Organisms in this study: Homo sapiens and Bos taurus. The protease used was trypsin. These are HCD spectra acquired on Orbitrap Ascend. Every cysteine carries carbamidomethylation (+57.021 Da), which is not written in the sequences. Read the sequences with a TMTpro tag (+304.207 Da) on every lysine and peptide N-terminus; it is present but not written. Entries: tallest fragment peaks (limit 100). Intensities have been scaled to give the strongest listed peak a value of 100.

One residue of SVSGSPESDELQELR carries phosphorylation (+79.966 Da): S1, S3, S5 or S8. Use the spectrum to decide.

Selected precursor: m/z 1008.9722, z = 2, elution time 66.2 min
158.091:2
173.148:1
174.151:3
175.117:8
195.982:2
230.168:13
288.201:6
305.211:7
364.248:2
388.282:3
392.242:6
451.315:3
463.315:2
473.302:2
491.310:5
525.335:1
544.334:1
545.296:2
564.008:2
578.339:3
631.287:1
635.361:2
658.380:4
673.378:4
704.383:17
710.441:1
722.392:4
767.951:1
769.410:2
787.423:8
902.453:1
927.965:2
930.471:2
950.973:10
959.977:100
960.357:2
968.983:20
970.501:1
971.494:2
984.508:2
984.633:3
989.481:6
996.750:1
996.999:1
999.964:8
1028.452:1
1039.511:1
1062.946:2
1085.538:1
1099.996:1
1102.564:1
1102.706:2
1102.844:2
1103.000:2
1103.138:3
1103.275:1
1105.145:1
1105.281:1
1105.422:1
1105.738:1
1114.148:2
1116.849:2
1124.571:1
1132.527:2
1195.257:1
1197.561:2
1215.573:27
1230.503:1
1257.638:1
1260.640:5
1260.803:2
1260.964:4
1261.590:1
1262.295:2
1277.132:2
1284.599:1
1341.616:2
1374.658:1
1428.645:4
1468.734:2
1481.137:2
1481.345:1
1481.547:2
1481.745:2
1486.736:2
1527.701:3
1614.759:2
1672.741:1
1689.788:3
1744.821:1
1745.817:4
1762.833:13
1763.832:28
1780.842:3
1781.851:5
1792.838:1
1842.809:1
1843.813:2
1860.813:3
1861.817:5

The fragment evidence, b_3 at 578.339 and b_4 at 635.361, agrees with S5 but not with S3. When tested against y_8 at 989.481, b_7 at 1028.452 and y_10 at 1215.573, the placement at S5 holds and the placement at S8 does not. Checked against b_1 at 392.242, b_2 at 491.310 and b_3 at 578.339: S5 fits, no fit for S1. The modified site is S5, giving SVSGS[Phospho]PESDELQELR.

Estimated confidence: very high, 99%
Annotated peaks: 158.091 = y_1-NH3, 175.117 = y_1, 288.201 = y_2, 305.211 = tag ion, 364.248 = a_1, 392.242 = b_1, 463.315 = a_2, 473.302 = b_2-H2O, 491.310 = b_2, 545.296 = y_4, 578.339 = b_3, 635.361 = b_4, 658.380 = y_5, 704.383 = b_5-H3PO4, 769.410 = y_6-H2O, 787.423 = y_6, 902.453 = y_7, 930.471 = b_7-H3PO4, 959.977 = p-H3PO4^2+, 989.481 = y_8, 999.964 = p-H2O^2+, 1028.452 = b_7, 1132.527 = b_9-H3PO4, 1197.561 = y_10-H2O, 1215.573 = y_10, 1230.503 = b_9, 1284.599 = y_11-H3PO4, 1341.616 = y_12-H3PO4, 1374.658 = b_11-H3PO4, 1428.645 = y_13-H3PO4, 1527.701 = y_14-H3PO4, 1744.821 = b_14-H3PO4, 1842.809 = b_14, 1843.813 = b_14 isotope